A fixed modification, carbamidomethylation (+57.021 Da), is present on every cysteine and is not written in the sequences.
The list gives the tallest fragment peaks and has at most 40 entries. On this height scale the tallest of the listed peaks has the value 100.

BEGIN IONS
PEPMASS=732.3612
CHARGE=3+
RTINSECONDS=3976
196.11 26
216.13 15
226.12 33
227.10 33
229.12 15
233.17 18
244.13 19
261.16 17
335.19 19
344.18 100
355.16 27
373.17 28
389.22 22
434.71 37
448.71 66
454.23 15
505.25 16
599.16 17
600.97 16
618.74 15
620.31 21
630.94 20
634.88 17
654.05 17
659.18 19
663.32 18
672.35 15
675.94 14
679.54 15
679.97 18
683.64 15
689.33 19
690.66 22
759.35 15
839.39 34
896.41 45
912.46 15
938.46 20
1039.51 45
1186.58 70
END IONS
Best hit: (+27.99)-SKEIESGHIFTVNDQFTSK
Assignment confidence: medium
Also possible: S(+27.99)KEIESGHIFTVNDQFTSK (very low)
Neutral mass: 2194.062 Da
Peaks accounted for, taking the likeliest candidate:
216.13,a2
226.12,b2-H2O
227.10,b2-NH3
233.17,internal-IF-CO
244.13,b2
261.16,internal-IF
335.19,y3
355.16,b3-H2O
373.17,b3
448.71,b8++
505.25,b9++
759.35,b7
839.39,y7
896.41,b8
938.46,y8
1039.51,y9
1186.58,y10

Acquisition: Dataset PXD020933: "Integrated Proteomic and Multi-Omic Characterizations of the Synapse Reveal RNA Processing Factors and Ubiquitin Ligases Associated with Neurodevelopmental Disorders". Organisms in this study: Homo sapiens and Mus musculus. Cleavage enzyme: trypsin. Fragmentation by HCD; spectra measured on Q Exactive.